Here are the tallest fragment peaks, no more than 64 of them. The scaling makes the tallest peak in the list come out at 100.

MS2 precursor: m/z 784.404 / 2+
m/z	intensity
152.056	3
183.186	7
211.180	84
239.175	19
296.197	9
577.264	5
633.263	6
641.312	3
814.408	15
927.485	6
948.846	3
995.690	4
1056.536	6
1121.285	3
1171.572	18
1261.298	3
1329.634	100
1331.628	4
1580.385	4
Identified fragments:
814.41 → y6
927.49 → y7 +L
1056.54 → y8 +E
1171.57 → y9 +D
1329.63 → y11 +GT
239.18 → b2 +(+26)-VL
296.20 → b3 +G
641.31 → b6 +TDE
211.18 → a2
Top hit: (+26)-VLGTDELYEYIAR - likely, 70%

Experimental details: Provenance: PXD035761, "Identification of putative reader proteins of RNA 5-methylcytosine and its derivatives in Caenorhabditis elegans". The sample is from Caenorhabditis elegans. Sample conditions: material: whole worm lysate, RNA bait pulldown; time: gravid adult; medium: NGM plates with E. coli HB101. The peptides result from digestion with trypsin. Data acquired on Q Exactive. Fragment m/z values are singly charged equivalents where a charge could be assigned, and as recorded otherwise.